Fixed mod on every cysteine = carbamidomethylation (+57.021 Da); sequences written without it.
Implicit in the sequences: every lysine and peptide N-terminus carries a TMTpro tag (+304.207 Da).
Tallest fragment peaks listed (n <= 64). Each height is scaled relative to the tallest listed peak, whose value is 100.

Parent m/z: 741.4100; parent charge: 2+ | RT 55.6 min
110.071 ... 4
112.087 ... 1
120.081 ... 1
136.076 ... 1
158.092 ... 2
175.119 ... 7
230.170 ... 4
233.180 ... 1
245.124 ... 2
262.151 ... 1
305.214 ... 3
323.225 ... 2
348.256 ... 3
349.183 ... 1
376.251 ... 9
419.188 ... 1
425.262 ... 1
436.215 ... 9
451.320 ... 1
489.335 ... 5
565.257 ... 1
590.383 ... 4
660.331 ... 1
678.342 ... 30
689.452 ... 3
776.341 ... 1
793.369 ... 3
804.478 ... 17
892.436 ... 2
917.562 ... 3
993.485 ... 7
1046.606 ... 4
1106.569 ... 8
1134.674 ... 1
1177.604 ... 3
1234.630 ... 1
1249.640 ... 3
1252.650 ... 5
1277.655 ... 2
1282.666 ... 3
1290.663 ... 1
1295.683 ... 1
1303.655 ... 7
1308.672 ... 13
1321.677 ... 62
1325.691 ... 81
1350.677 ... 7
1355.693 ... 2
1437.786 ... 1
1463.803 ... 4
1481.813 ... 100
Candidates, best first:
  AITVDIESSSR: 99%
Theoretical neutral mass: 1480.8058 Da | Mass error: -0.2 ppm | Intensity explained: 52% | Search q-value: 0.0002 | Observed mass: 1480.805 Da | Order taken from the database: none
Marked peaks: {"imm R-NH3": 112.087, "y(1)-NH3": 158.092, "y(1)": 175.119, "y(2)-NH3": 245.124, "y(2)": 262.151, "tag ion": 305.214, "a(1)": 348.256, "y(3)": 349.183, "b(1)": 376.251, "y(4)-NH3": 419.188, "y(4)": 436.215, "b(2)": 489.335, "y(5)": 565.257, "b(3)": 590.383, "y(6)-H2O": 660.331, "y(6)": 678.342, "b(4)": 689.452, "y(7)-NH3": 776.341, "y(7)": 793.369, "b(5)": 804.478, "y(8)": 892.436, "b(6)": 917.562, "y(9)": 993.485, "b(7)": 1046.606, "y(10)": 1106.569, "p": 1481.813}

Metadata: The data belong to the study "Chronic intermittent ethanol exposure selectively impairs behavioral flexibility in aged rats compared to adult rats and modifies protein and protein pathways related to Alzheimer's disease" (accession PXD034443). The origin of the sample is Rattus norvegicus. Sample conditions: material: hippocampus; time: young adult (8 weeks old at start); tmt mix: ethanol gavage and water gavage rats; fraction: 21. Protease used: trypsin. Instrument for these spectra: Q Exactive HF.